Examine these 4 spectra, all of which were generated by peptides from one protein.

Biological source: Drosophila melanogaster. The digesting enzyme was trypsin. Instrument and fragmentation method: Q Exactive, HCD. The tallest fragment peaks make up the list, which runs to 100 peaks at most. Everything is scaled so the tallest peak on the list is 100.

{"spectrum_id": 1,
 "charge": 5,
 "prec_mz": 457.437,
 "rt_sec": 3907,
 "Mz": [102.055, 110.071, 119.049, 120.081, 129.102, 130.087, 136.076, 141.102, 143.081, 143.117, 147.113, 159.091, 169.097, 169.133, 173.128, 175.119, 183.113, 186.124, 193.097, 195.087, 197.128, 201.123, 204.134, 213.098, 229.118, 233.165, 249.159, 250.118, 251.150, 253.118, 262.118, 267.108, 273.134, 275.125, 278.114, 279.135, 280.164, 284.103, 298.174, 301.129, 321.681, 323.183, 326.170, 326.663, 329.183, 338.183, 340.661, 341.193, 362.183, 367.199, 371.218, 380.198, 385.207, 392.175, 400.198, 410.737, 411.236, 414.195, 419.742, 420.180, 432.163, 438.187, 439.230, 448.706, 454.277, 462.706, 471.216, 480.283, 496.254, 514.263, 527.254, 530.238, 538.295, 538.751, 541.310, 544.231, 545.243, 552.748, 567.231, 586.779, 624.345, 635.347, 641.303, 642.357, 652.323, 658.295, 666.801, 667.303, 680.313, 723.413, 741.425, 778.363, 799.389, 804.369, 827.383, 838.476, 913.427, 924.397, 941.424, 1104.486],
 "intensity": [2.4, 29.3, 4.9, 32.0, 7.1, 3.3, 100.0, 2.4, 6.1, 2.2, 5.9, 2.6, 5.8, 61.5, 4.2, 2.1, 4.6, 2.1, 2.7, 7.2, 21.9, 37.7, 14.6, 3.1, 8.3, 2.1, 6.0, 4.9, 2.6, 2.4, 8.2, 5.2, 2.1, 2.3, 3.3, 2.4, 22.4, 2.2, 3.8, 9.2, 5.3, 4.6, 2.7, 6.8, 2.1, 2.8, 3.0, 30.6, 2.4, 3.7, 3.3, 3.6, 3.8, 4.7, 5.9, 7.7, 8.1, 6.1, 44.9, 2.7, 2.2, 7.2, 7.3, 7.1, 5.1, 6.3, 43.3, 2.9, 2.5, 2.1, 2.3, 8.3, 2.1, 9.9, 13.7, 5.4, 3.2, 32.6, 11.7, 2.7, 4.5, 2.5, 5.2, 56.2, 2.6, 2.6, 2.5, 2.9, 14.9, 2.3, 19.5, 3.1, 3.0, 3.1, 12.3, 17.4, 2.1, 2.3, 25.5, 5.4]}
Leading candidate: YHHELFNYIDLPVTSIHGK 0.99
Fragment annotation: 147.113 = y1, 204.134 = y2, 341.193 = y3, 454.277 = y4, 541.310 = y5, 642.357 = y6, 321.681 = y6(2+), 741.425 = y7, 371.218 = y7(2+), 838.476 = y8, 419.742 = y8(2+), 280.164 = y8(3+), 301.129 = b2, 438.187 = b3, 567.231 = b4, 680.313 = b5, 340.661 = b5(2+), 827.383 = b6, 414.195 = b6(2+), 941.424 = b7, 471.216 = b7(2+), 1104.486 = b8, 552.748 = b8(2+), 666.801 = b10(2+), 129.102 = y1-H2O, 130.087 = y1-NH3, 186.124 = y2-H2O, 323.183 = y3-H2O, 624.345 = y6-H2O, 723.413 = y7-H2O, 410.737 = y8-H2O(2+), 420.180 = b3-H2O, 924.397 = b7-NH3, 462.706 = b7-NH3(2+), 544.231 = b8-NH3(2+), 658.295 = b10-NH3(2+), 273.134 = a2, 652.323 = a5, 799.389 = a6, 913.427 = a7, 169.133 = internal PV-CO, 173.128 = internal VT-CO, 183.113 = internal VT-H2O, 195.087 = internal HG, 197.128 = internal PV, 201.123 = internal VT, 229.118 = internal ID, 250.118 = internal NY-CO, 251.150 = internal IH, 262.118 = internal FN, 267.108 = internal HE, 275.125 = internal HH, 278.114 = internal NY, 298.174 = internal PVT, 326.170 = internal DLP, 338.183 = internal SIH, 385.207 = internal PVTS, 439.230 = internal TSIH, 635.347 = internal PVTSIH, 102.055 = immonium E, 110.071 = immonium H, 120.081 = immonium F, 136.076 = immonium Y, 411.236 = y8-H2O(2+) M+1, 667.303 = b10(2+) M+1

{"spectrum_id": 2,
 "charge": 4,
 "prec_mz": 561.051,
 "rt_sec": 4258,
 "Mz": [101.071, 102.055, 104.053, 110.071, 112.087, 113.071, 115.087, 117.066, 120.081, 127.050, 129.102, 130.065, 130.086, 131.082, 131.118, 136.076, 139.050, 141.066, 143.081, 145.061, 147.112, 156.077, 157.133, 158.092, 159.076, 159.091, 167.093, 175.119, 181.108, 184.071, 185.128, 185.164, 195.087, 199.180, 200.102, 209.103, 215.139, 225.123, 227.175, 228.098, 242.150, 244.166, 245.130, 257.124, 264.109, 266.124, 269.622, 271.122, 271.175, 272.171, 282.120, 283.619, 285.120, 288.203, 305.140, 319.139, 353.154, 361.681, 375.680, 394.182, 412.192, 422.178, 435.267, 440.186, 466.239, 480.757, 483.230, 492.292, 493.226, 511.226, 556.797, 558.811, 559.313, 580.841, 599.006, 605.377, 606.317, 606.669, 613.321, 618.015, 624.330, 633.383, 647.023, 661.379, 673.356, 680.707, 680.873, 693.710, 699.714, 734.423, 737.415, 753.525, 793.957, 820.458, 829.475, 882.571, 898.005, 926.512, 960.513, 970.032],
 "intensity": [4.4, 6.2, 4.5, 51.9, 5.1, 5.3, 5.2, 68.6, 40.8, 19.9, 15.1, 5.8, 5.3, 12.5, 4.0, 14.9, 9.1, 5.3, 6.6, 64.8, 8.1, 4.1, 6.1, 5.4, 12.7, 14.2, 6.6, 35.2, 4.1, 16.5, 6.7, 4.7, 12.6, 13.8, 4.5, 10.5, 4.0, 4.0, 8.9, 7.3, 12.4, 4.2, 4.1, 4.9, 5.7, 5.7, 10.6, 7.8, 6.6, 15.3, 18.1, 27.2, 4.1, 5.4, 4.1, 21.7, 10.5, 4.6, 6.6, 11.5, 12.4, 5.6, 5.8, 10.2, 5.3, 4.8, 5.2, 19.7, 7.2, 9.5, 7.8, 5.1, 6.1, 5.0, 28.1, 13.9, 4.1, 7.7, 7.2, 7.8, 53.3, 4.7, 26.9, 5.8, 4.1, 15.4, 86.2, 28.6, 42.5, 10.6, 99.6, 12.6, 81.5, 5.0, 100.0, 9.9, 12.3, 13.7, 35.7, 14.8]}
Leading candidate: GSGTSGHALLLMRPEELGFLR 0.99
Fragment annotation: 175.119 = y1, 288.203 = y2, 435.267 = y3, 492.292 = y4, 605.377 = y5, 734.423 = y6, 960.513 = y8, 480.757 = y8(2+), 558.811 = y9(2+), 624.330 = y10(2+), 680.873 = y11(2+), 737.415 = y12(2+), 793.957 = y13(2+), 829.475 = y14(2+), 898.005 = y15(2+), 599.006 = y15(3+), 926.512 = y16(2+), 618.015 = y16(3+), 970.032 = y17(2+), 647.023 = y17(3+), 680.707 = y18(3+), 699.714 = y19(3+), 145.061 = b2, 158.092 = y1-NH3, 271.175 = y2-NH3, 127.050 = b2-H2O, 184.071 = b3-H2O, 285.120 = b4-H2O, 283.619 = b7-H2O(2+), 319.139 = b8-H2O(2+), 375.680 = b9-H2O(2+), 117.066 = a2, 556.797 = parent-NH3(4+), 131.082 = internal GT-CO, 141.066 = internal GT-H2O, 157.133 = internal AL-CO, 159.076 = internal GT, 167.093 = internal GH-CO, 181.108 = internal HA-CO, 185.128 = internal AL, 195.087 = internal GH, 199.180 = internal LL-CO, 209.103 = internal HA, 227.175 = internal LL, 245.130 = internal LM, 264.109 = internal SGH-H2O, 266.124 = internal GHA, 282.120 = internal SGH, 353.154 = internal SGHA, 102.055 = immonium E, 104.053 = immonium M, 110.071 = immonium H, 112.087 = immonium R-NH3, 120.081 = immonium F, 559.313 = y9(2+) M+1

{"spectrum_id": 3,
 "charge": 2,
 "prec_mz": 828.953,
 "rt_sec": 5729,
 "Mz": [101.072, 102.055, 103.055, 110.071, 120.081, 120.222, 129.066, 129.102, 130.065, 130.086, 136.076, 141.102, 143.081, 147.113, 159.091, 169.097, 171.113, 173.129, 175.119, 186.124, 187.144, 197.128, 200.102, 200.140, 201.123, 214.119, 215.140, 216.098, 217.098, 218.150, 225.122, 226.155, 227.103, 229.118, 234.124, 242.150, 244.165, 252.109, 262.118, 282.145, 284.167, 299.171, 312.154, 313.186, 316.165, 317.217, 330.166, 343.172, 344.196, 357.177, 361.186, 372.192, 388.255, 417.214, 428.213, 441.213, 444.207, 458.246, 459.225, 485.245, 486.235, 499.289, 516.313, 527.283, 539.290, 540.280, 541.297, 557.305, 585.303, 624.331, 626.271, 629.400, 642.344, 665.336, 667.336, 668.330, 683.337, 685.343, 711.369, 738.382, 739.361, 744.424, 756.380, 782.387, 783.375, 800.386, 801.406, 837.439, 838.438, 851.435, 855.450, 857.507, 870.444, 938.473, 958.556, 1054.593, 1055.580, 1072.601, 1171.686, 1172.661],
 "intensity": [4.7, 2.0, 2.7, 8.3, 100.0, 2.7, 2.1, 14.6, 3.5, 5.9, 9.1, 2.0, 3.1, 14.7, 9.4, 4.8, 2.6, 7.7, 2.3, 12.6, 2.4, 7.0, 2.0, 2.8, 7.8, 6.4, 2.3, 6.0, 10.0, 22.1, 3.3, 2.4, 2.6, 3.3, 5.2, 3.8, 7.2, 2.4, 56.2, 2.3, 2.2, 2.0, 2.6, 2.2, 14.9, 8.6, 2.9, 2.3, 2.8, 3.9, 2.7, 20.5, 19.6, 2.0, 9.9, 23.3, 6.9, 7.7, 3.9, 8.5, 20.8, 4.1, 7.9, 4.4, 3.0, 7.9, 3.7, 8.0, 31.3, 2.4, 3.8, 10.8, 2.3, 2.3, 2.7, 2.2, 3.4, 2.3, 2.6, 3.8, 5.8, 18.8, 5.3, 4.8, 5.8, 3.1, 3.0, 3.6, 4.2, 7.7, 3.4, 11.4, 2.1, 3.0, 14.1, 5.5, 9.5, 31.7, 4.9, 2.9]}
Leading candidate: [Gln->pyro-Glu]-QIFNVNTLDLQAVAK 0.99
Fragment annotation: 147.113 = y1, 218.150 = y2, 317.217 = y3, 388.255 = y4, 516.313 = y5, 629.400 = y6, 744.424 = y7, 857.507 = y8, 958.556 = y9, 1072.601 = y10, 225.122 = b2, 372.192 = b3, 486.235 = b4, 585.303 = b5, 800.386 = b7, 129.102 = y1-H2O, 130.086 = y1-NH3, 200.140 = y2-H2O, 201.123 = y2-NH3, 499.289 = y5-NH3, 1054.593 = y10-H2O, 1055.580 = y10-NH3, 782.387 = b7-H2O, 197.128 = a2, 344.196 = a3, 557.305 = a5, 171.113 = internal AV, 186.124 = internal NV-CO, 187.144 = internal TL-CO, 200.102 = internal QA, 214.119 = internal NV, 215.140 = internal TL, 216.098 = internal NT, 229.118 = internal LD, 234.124 = internal FN-CO, 242.150 = internal LQ, 262.118 = internal FN, 299.171 = internal QAV, 312.154 = internal TLD-H2O, 313.186 = internal LQA, 330.166 = internal TLD, 357.177 = internal DLQ, 361.186 = internal FNV, 428.213 = internal DLQA, 444.207 = internal NTLD, 101.072 = immonium Q, 120.081 = immonium F

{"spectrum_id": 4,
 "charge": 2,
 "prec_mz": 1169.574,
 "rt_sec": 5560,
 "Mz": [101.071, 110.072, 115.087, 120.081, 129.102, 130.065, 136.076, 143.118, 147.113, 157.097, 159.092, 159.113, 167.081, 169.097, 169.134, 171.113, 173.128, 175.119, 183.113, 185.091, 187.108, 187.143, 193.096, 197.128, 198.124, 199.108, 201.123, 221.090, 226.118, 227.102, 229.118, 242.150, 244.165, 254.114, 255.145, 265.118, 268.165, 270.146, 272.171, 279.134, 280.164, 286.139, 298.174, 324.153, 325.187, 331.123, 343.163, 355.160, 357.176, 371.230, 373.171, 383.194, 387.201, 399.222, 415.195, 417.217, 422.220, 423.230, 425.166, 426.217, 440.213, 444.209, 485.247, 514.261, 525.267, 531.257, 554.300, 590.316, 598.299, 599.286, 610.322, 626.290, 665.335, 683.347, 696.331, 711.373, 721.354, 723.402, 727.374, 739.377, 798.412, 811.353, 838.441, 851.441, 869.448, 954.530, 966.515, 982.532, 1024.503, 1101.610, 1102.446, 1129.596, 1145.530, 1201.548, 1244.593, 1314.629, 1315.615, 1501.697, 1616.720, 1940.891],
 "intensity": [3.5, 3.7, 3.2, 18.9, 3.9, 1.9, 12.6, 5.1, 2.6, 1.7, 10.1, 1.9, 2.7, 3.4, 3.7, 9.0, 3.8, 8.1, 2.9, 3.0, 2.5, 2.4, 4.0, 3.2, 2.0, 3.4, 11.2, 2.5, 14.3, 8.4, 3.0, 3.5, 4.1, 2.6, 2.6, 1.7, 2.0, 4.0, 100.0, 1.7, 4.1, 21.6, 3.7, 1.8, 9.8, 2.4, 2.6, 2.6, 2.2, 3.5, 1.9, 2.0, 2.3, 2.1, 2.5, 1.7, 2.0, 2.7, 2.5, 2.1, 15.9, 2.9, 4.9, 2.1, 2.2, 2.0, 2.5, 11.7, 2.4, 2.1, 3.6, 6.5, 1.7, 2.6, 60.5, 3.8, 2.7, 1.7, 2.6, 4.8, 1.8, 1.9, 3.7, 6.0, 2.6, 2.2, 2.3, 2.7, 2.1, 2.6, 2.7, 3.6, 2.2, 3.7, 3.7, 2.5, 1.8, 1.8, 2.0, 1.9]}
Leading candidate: GLDIPQVDWIVQYDPPDDPR 0.99
Fragment annotation: 175.119 = y1, 272.171 = y2, 387.201 = y3, 599.286 = y5, 696.331 = y6, 811.353 = y7, 1201.548 = y10, 1314.629 = y11, 171.113 = b2, 286.139 = b3, 399.222 = b4, 723.402 = b7, 838.441 = b8, 1024.503 = b9, 255.145 = y2-NH3, 143.118 = a2, 371.230 = a4, 198.124 = internal PQ-CO, 201.123 = internal LD-CO, 226.118 = internal PQ, 229.118 = internal LD, 325.187 = internal PQV, 343.163 = internal QVD, 415.195 = internal DWI, 425.166 = internal DPPD, 440.213 = internal PQVD, 626.290 = internal PQVDW, 739.377 = internal PQVDWI, 101.071 = immonium Q, 136.076 = immonium Y, 159.092 = immonium W

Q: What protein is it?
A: Probable ATP-dependent RNA helicase pitchoune (pit, Q9VD51).

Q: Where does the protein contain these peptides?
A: YHHELFNYIDLPVTSIHGK (448-466), GLDIPQVDWIVQYDPPDDPR (496-515), GSGTSGHALLLMRPEELGFLR (527-547), QIFNVNTLDLQAVAK (605-619).

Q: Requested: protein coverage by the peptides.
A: 11% of the sequence (75 out of 680 residues).